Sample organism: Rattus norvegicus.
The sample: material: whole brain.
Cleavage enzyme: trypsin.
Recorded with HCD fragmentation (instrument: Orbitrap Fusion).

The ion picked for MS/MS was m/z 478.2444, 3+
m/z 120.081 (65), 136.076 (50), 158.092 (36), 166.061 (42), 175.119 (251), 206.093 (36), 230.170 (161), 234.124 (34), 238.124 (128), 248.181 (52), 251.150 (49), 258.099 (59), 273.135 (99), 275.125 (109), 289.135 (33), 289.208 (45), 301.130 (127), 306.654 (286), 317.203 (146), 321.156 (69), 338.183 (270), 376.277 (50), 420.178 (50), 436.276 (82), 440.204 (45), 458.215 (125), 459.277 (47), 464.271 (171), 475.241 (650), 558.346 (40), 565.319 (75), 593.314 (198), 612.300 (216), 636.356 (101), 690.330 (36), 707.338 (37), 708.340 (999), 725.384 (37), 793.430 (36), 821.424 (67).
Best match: [TMT6plex]-SFEDIHHYR (firm)
PTMs: a TMT 6/10/11-plex tag on the N-terminus
Molecular formula: C62[13C]4H94N17[15N]O18
Precursor error: +1.1 ppm
Bonds covered: 8 of 8
Protein match: GTPase KRas (Kras, P08644)
Observed mass: 1431.711 Da
Stretches of unproven order: none
Ion assignments: imm F (120.081), imm Y (136.076), y1-NH3 (158.092), y1 (175.119), cleaved tag (230.170), y3²⁺ (238.124), internal-IH (251.150), internal-HY-CO (273.135), internal-HH (275.125), a1 (289.208), internal-HY (301.130), y4²⁺ (306.654), b1 (317.203), y2-NH3 (321.156), y2 (338.183), a2 (436.276), y3-NH3 (458.215), b2 (464.271), y3 (475.241), a3 (565.319), b3 (593.314), y4 (612.300), b4-H2O (690.330), b4 (708.340), y5 (725.384), a5 (793.430), b5 (821.424)